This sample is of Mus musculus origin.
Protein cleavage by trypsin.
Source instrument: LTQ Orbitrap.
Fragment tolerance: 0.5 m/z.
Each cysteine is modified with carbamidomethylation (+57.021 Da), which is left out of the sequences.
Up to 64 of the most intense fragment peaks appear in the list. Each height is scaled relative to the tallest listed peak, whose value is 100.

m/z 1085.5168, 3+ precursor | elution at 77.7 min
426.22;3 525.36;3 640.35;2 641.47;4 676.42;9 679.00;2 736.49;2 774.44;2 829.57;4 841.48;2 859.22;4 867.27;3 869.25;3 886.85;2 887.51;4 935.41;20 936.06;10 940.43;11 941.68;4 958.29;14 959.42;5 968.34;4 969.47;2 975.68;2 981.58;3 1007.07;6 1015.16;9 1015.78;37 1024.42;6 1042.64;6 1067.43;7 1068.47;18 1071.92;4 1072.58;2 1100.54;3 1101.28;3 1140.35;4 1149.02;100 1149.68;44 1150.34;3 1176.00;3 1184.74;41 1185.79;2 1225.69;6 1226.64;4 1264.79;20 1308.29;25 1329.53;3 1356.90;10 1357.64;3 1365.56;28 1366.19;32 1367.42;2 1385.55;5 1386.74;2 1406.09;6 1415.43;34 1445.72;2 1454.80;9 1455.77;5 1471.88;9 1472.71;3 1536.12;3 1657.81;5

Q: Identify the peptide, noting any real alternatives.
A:
1. ALGALVDSCAPGLCPDWDSWDASK[Label:13C(6)]PVNNAR[Label:13C(6)] | 99%

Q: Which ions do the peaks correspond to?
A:
mz,ion
426.22,b5
525.36,b6
640.35,b7
676.42,y6
679.00,y12 2+
736.49,y13 2+
829.57,y14 2+
887.51,b9
935.41,y16 2+
940.43,b10-H2O
958.29,b10
959.42,b10 isotope
1015.78,y17 2+
1100.54,y19 2+
1149.02,y20 2+
1184.74,y21 2+
1225.69,b13
1226.64,b13 isotope
1264.79,y22 2+
1308.29,y23 2+
1356.90,y12
1365.56,y24 2+
1385.55,b14
1386.74,b14 isotope
1415.43,y25 2+
1454.80,y13-NH3
1455.77,y13-NH3 isotope
1471.88,y13 or y26 2+
1657.81,y14

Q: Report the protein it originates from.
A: Filamin-A (Flna, Q8BTM8), residues 197 to 226.